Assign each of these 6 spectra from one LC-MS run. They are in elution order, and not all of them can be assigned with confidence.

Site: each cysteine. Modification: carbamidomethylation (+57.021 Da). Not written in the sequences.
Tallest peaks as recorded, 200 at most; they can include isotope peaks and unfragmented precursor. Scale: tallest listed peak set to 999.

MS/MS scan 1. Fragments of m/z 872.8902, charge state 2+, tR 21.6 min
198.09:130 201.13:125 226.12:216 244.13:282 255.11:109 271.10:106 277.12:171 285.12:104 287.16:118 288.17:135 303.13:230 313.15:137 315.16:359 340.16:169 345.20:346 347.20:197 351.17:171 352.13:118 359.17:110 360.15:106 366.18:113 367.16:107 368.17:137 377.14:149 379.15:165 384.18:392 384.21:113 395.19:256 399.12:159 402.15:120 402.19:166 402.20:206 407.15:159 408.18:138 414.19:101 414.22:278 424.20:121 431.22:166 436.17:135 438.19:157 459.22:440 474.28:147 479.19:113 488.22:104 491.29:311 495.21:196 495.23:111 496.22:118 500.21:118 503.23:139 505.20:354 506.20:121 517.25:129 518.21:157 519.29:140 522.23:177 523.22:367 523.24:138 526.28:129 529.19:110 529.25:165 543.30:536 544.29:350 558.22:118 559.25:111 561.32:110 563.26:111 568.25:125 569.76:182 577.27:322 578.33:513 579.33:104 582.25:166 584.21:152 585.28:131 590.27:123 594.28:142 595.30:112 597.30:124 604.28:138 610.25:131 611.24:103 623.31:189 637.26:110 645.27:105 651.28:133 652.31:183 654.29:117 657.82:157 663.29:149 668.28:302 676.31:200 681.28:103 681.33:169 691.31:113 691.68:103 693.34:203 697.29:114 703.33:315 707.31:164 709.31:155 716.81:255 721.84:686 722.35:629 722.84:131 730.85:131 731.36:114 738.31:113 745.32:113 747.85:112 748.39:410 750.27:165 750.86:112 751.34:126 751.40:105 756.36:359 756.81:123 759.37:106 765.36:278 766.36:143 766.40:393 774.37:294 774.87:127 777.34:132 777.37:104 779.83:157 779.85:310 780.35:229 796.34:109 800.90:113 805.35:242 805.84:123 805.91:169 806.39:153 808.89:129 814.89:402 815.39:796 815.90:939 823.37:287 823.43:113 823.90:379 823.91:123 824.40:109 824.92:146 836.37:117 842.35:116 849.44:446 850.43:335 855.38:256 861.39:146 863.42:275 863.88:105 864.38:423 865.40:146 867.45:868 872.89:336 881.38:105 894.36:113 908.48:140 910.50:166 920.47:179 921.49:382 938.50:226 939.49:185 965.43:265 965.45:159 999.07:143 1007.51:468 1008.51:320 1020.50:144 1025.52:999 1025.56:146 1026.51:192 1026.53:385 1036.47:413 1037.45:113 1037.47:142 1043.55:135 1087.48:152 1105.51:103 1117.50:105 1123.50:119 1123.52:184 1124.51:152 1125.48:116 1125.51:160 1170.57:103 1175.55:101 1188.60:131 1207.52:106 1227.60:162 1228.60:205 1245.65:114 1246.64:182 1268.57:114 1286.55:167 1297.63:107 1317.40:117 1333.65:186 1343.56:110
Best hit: VSGASGYSATSTSS(+79.97)FKK - fair, 80%; alternatively VSGASGYSATSTS(+79.97)SFKK - speculative, 15%
The fragments leave the site open.
Labelled peaks (top candidate): 226.12 b3-H2O, 244.13 b3, 303.13 internal-SGAS, 315.16 b4, 384.18 b5-H2O, 402.20 b5, 431.22 a6, 459.22 b6, 491.29 y4-H3PO4, 578.33 y5-H3PO4, 579.33 y5-H3PO4 13C, 604.28 b7-H2O, 623.31 y12-H3PO4²⁺, 663.29 y12-H2O²⁺, 676.31 y5, 691.31 b8-H2O, 707.31 y13-NH3²⁺, 709.31 b8, 730.85 y15-H3PO4²⁺, 731.36 y15-H3PO4²⁺ 13C, 750.86 b16-H3PO4²⁺, 751.34 y14²⁺, 766.40 y7-H3PO4, 774.37 y16-H3PO4²⁺, 774.87 y16-H3PO4²⁺ 13C, 777.34 y6, 779.85 y15²⁺, 780.35 y15²⁺ 13C, 823.37 y16²⁺, 823.90 p-H3PO4²⁺, 824.40 p-H3PO4²⁺ 13C, 863.88 p-H2O²⁺, 864.38 y7, 867.45 y8-H3PO4, 872.89 p²⁺, 881.38 b10, 938.50 y9-H3PO4, 965.43 y8, 1025.52 y10-H3PO4, 1026.53 y10-H3PO4 13C, 1036.47 y9, 1123.52 y10, 1188.60 y11-H3PO4, 1268.57 y11-H2O, 1286.55 y11, 1343.56 y12

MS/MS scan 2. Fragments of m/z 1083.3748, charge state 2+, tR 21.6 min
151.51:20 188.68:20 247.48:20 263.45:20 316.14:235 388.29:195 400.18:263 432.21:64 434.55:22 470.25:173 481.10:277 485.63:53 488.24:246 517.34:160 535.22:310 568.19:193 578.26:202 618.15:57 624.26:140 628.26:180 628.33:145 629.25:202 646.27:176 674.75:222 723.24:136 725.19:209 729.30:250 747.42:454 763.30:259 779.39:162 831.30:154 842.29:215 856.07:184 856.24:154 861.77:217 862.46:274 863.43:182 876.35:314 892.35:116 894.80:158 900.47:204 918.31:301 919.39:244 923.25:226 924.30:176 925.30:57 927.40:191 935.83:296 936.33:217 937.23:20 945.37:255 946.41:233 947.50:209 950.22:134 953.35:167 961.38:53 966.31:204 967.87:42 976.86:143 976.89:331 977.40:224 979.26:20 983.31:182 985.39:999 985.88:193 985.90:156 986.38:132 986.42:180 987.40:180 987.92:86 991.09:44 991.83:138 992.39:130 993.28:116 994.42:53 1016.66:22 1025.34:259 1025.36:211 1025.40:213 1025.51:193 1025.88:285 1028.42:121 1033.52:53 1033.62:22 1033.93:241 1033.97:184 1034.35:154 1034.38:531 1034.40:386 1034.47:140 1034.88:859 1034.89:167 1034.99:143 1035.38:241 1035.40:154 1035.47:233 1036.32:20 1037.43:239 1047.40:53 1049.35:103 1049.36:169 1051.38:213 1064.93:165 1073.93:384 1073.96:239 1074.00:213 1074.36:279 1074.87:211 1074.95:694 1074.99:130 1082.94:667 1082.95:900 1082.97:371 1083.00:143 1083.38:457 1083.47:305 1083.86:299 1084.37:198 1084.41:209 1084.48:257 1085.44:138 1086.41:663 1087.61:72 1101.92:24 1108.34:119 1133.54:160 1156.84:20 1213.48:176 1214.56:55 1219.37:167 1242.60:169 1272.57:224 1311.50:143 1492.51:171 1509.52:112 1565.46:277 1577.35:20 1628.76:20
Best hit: VTDENS(+79.97)ES(+79.97)DS(+79.97)DTEEKLK - tentative, 40%; alternatively VT(+79.97)DENSES(+79.97)DS(+79.97)DTEEKLK - speculative, 10%; alternatively VTDENSES(+79.97)DS(+79.97)DT(+79.97)EEKLK - speculative, 10%
The fragments leave the site open.
Labelled peaks (top candidate): 388.29 y3, 517.34 y4, 628.26 b6-H3PO4, 747.42 y6, 862.46 y7, 924.30 b8-H3PO4, 925.30 b8-H3PO4 13C, 983.31 y15²⁺, 1025.34 y16-NH3²⁺, 1034.40 p-H3PO4²⁺, 1034.89 p-H3PO4²⁺ 13C, 1035.40 p-H3PO4²⁺ 13C2, 1074.36 p-H2O²⁺, 1074.87 p-H2O²⁺ 13C, 1083.38 p²⁺, 1213.48 y10-H3PO4, 1311.50 y10, 1509.52 y12-H3PO4

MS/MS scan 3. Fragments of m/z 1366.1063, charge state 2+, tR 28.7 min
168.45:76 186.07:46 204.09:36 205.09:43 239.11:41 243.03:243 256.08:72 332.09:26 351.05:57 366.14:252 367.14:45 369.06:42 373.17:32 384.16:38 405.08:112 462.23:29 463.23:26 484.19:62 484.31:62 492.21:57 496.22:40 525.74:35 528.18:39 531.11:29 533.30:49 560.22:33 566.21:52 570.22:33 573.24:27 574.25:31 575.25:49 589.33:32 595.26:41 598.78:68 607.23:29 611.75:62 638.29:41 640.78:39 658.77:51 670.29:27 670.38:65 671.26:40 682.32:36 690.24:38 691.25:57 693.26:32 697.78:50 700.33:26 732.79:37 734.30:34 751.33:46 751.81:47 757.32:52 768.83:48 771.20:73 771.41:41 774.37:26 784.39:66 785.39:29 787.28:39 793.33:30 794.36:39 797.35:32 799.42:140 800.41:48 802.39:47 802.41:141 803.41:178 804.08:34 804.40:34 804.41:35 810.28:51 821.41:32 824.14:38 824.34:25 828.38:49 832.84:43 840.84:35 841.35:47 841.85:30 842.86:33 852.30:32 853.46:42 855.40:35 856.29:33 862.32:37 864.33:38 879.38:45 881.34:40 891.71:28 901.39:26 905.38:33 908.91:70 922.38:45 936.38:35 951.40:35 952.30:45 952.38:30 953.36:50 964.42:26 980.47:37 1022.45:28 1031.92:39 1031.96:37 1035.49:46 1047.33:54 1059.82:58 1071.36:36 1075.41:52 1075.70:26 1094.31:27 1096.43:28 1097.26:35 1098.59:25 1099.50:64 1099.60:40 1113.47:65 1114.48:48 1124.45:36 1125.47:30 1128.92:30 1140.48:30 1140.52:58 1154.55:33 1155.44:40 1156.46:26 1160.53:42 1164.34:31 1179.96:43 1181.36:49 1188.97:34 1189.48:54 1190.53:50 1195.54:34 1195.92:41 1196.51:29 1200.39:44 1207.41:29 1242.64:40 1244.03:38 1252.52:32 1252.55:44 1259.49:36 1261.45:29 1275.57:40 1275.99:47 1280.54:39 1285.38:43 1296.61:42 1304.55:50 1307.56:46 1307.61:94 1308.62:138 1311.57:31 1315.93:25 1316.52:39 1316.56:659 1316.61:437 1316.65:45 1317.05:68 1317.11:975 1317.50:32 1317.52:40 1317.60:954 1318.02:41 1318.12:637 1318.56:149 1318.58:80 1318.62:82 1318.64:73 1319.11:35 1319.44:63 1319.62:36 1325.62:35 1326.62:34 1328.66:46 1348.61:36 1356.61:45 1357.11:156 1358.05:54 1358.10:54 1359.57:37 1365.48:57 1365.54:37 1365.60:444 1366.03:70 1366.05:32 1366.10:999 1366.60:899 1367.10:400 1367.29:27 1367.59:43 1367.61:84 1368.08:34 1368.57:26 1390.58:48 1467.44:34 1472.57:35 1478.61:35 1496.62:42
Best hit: LLKEGEEPTVYS(+79.97)DEEEPKDESAR picked at isotope +1 - speculative, 35%; alternatively LLKEGEEPT(+79.97)VYSDEEEPKDESAR picked at isotope +1 - speculative, 10%
The fragments leave the site open.
Labelled peaks (top candidate): 462.23 y4, 484.31 b4, 560.22 y5-NH3, 670.38 b6, 768.83 y13-H3PO4²⁺, 784.39 y7-H2O, 785.39 y7-H2O 13C, 799.42 b7, 802.41 y7, 803.41 y7 13C, 804.41 y7 13C2, 1179.96 y20-NH3²⁺, 1190.53 b20-H2O²⁺, 1242.64 b11-NH3, 1252.52 y21²⁺, 1304.55 y11, 1316.61 p-H3PO4²⁺, 1317.11 p-H3PO4²⁺ 13C, 1328.66 b12-H3PO4, 1356.61 p-H2O²⁺, 1357.11 p-NH3²⁺, 1365.60 p²⁺, 1366.10 p²⁺ 13C, 1366.60 p²⁺ 13C2, 1367.10 p²⁺ 13C3

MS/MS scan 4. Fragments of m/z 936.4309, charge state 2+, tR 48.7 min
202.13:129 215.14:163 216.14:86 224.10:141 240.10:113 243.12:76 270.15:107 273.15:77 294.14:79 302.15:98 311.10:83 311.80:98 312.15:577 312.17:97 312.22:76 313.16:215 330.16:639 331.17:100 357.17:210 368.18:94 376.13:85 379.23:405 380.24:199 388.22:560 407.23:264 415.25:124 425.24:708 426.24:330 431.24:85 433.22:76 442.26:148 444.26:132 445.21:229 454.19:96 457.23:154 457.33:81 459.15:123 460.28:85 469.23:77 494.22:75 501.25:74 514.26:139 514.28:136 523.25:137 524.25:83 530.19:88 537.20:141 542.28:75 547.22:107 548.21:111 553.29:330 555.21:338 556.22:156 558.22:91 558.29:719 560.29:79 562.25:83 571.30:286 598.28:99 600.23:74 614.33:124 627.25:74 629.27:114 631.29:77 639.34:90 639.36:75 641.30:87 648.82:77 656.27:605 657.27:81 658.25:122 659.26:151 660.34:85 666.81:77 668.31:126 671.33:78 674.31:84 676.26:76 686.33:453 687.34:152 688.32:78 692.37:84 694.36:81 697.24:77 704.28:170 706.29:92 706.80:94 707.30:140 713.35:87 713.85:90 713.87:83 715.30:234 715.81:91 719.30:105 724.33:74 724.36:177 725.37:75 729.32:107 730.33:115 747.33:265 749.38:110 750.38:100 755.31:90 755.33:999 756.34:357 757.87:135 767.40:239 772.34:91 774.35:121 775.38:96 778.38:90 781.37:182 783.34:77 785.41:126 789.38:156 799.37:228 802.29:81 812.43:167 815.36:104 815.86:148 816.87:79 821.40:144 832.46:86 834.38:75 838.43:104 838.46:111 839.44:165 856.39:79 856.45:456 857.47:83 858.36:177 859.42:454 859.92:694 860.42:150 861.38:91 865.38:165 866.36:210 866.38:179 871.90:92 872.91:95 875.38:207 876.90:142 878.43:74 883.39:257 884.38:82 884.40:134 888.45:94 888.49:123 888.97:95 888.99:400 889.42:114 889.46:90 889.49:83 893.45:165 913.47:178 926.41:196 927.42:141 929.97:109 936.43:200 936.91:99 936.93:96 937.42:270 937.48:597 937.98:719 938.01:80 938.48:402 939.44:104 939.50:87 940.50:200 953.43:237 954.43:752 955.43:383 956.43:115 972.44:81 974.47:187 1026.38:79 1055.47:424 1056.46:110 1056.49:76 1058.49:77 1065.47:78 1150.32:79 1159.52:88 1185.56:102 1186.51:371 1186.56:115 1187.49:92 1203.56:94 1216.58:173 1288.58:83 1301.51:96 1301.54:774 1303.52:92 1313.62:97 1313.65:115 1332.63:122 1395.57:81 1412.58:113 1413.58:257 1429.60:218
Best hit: EISIQDMTAQVTS(+79.97)PSGK - firm, 98%
Labelled peaks: 215.14 a2, 273.15 y3-H2O, 312.15 b3-H2O, 313.16 b3-H2O 13C, 330.16 b3, 331.17 b3 13C, 357.17 internal-IQD, 388.22 y4, 425.24 b4-H2O, 426.24 b4-H2O 13C, 442.26 internal-ISIQ, 457.23 y5-H3PO4, 537.20 y5-H2O, 553.29 b5-H2O, 555.21 y5, 556.22 y5 13C, 558.29 y6-H3PO4, 571.30 b5, 656.27 y6, 657.27 y6 13C, 668.31 b6-H2O, 686.33 b6, 706.29 y13-H2O²⁺, 706.80 y13-NH3²⁺, 707.30 y13-NH3²⁺ 13C, 715.30 y13²⁺, 755.33 y7, 756.34 y7 13C, 785.41 y8-H3PO4, 799.37 b7-H2O, 815.36 y15²⁺, 815.86 y15²⁺ 13C, 856.45 y9-H3PO4, 865.38 y8-H2O, 866.36 y8-NH3, 866.38 y8-H2O 13C, 871.90 y16²⁺, 883.39 y8, 884.40 y8 13C, 936.43 p²⁺, 936.93 p²⁺ 13C, 954.43 y9, 955.43 y9 13C, 956.43 y9 13C2, 972.44 b9-NH3, 1055.47 y10, 1186.51 y11, 1203.56 y12-H3PO4, 1216.58 b11, 1301.54 y12, 1412.58 y13-NH3, 1429.60 y13

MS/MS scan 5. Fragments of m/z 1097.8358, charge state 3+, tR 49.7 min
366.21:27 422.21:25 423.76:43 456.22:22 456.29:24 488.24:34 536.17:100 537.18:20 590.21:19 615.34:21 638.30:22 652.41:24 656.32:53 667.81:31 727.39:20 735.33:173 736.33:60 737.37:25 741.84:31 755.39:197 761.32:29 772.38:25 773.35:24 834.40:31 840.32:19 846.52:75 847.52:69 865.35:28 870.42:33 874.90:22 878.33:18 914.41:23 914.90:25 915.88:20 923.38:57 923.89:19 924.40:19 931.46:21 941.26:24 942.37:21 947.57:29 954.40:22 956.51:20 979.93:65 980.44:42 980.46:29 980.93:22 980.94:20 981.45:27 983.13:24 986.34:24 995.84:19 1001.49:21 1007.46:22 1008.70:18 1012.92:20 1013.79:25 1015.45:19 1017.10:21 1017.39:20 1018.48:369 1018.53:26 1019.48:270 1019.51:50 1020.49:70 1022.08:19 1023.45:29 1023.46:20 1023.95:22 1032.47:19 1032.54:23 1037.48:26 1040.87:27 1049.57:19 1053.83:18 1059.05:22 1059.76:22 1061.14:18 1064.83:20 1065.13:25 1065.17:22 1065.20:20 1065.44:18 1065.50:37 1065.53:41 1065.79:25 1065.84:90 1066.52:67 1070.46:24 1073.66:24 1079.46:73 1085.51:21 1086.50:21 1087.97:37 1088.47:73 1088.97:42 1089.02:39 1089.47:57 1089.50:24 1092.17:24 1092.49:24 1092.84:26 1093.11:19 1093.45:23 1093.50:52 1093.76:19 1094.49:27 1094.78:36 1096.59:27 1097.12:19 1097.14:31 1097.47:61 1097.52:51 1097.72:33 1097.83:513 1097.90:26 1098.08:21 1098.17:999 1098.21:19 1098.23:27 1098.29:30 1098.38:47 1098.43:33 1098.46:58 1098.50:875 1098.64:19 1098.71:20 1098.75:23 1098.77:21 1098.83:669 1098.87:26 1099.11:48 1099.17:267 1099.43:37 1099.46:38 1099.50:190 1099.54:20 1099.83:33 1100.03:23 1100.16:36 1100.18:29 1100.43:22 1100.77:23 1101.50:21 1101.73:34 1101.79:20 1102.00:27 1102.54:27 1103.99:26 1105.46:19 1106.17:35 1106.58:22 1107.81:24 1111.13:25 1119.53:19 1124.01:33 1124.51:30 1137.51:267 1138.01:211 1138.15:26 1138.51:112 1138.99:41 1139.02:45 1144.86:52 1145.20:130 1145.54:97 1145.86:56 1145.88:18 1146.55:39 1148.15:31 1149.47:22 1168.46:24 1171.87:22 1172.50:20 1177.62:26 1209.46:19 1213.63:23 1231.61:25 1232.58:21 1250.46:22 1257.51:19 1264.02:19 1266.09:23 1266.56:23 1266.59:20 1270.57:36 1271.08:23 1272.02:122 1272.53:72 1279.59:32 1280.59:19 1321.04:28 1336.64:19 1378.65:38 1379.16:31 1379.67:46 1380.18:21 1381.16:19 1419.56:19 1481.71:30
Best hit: VS(+79.97)GPDPKPGSNCSPAQSVLSEVPSVPTN(+0.98)GM(+15.99)AK - speculative, 35%
Labelled peaks: 422.21 y4, 536.17 b5, 537.18 b5 13C, 735.33 y7, 736.33 y7 13C, 761.32 b7, 834.40 y8, 865.35 b17-NH3²⁺, 923.38 b18²⁺, 923.89 b18²⁺ 13C, 979.93 b19²⁺, 980.44 b19²⁺ 13C, 980.93 b19²⁺ 13C2, 980.94 b19²⁺ 13C2, 981.45 b19²⁺ 13C3, 1018.48 y10, 1019.48 y10 13C, 1020.49 y10 13C2, 1023.45 b20²⁺, 1023.95 b20²⁺ 13C, 1079.46 b21-NH3²⁺, 1087.97 b21²⁺, 1088.47 b21²⁺ 13C, 1088.97 b21²⁺ 13C2, 1089.47 b21²⁺ 13C3, 1092.17 p-NH3³⁺, 1097.83 p³⁺, 1098.17 p³⁺ 13C, 1099.54 y11-H2O, 1137.51 b22²⁺, 1138.01 b22²⁺ 13C, 1138.51 b22²⁺ 13C2, 1139.02 b22²⁺ 13C3, 1266.09 y25²⁺, 1266.59 y25²⁺ 13C, 1270.57 b25-NH3²⁺, 1378.65 y27²⁺, 1379.16 y27²⁺ 13C, 1379.67 y27²⁺ 13C2

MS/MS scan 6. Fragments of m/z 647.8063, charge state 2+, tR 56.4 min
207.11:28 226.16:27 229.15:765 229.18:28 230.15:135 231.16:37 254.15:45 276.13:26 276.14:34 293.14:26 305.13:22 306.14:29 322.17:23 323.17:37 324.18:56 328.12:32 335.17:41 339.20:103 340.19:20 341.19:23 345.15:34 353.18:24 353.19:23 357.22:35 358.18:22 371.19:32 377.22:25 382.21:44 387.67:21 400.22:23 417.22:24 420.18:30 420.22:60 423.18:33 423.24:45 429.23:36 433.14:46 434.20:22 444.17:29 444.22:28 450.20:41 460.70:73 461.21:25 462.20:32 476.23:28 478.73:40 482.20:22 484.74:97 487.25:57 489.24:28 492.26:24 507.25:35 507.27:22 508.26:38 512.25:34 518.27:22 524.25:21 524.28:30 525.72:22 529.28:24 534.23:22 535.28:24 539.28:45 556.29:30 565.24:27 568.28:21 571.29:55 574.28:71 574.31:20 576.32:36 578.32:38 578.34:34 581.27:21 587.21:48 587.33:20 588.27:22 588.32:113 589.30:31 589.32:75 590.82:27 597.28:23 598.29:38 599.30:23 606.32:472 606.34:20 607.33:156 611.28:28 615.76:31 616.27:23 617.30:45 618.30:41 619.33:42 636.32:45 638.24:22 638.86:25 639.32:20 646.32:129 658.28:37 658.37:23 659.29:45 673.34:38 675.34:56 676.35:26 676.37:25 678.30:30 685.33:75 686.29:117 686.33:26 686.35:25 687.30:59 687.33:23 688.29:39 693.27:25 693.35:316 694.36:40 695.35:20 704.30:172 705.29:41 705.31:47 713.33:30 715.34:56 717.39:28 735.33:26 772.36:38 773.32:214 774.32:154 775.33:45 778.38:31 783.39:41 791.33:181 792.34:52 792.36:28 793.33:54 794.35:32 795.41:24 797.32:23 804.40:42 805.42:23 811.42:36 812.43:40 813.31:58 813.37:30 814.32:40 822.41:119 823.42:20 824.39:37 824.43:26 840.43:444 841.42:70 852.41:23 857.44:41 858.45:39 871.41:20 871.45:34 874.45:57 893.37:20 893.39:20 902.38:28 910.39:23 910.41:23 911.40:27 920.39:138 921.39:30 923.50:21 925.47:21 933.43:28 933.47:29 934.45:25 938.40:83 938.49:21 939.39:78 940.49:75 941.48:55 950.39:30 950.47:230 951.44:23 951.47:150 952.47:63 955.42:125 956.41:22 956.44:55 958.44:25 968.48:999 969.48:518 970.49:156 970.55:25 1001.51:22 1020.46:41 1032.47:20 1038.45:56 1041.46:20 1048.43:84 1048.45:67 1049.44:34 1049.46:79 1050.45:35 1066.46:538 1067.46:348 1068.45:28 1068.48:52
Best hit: GPVS(+79.97)PSVSFQPL - good, 95%
Labelled peaks: 226.16 a3, 229.15 y2, 230.15 y2 13C, 231.16 y2 13C2, 254.15 b3, 323.17 b4-H3PO4, 339.20 y3-H2O, 340.19 y3-NH3, 357.22 y3, 371.19 internal-PSVS, 420.22 b5-H3PO4, 487.25 y4-NH3, 507.25 b6-H3PO4, 574.28 y5-NH3, 587.21 b6-H2O, 606.32 b7-H3PO4, 607.33 b7-H3PO4 13C, 646.32 internal-PSVSFQ, 686.29 b7-H2O, 693.35 b8-H3PO4, 694.36 b8-H3PO4 13C, 704.30 b7, 773.32 b8-H2O, 774.32 b8-H2O 13C, 775.33 b8-H2O 13C2, 791.33 b8, 792.34 b8 13C, 840.43 b9-H3PO4, 841.42 b9-H3PO4 13C, 857.44 y8-NH3, 858.45 y8-NH3 13C, 874.45 y8, 910.41 a9, 920.39 b9-H2O, 921.39 b9-H2O 13C, 938.40 b9, 968.48 b10-H3PO4, 969.48 b10-H3PO4 13C, 970.49 b10-H3PO4 13C2, 1038.45 a10, 1041.46 y9, 1048.45 b10-H2O, 1049.46 b10-H2O 13C, 1066.46 b10, 1067.46 b10 13C, 1068.45 b10 13C2

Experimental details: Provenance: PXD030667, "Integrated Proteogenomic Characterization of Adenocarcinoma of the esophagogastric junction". The sample was sourced from Homo sapiens. Proteogenomic study of adenocarcinoma of the esophagogastric junction (AEG), profiling the proteome and phosphoproteome of tumor tissues and paired normal adjacent tissues from 103 untreated patients. Tumor versus normal differences and proteomic subtypes of tumors were examined. Tissue ground in liquid nitrogen, Triton X-100 lysis, TCA precipitation, trypsin digestion; IMAC phosphopeptide enrichment for phosphoproteome; nanoElute nanoLC on 25 cm C18 column, timsTOF Pro in PASEF mode. Cleavage enzyme: trypsin.